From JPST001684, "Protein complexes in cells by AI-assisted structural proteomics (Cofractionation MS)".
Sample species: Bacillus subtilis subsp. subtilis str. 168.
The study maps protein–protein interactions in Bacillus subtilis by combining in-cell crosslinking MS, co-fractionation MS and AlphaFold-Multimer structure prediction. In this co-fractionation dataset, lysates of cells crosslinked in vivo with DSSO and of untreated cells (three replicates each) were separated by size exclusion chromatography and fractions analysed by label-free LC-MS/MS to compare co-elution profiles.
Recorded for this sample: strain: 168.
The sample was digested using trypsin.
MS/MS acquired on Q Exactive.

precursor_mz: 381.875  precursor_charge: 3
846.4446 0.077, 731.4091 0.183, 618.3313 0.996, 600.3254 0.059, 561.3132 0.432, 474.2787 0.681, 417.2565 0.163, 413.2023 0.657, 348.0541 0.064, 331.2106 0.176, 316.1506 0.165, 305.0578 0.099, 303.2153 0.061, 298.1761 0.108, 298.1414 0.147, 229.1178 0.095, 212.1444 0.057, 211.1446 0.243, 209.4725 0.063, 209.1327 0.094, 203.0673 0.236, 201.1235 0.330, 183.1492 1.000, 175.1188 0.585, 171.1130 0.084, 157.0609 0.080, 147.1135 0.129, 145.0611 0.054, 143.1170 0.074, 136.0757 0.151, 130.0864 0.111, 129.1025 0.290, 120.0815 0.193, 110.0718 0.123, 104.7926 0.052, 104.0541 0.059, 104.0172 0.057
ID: PLSDLGSGGGKR
Certainty: 0.99
Intensity explained: 79%
Bonds covered: 9 of 11
Cleavage: one end was not made by the enzyme
Stretches of unproven order: P1-L2
Interpreted peaks:
143.12	int(LG-CO)
145.06	int(GS)
171.11	int(LG)
175.12	y1
183.15	a2
201.12	int(LS)
203.07	int(SD)
209.13	y4++
211.14	b2
229.12	int(DL)
298.14	int(LSD-H2O)
298.18	b3
303.22	y2
316.15	int(LSD)
413.20	b4
417.26	y4
474.28	y5
561.31	y6
600.33	y7-H2O
618.33	y7
731.41	y8
846.44	y9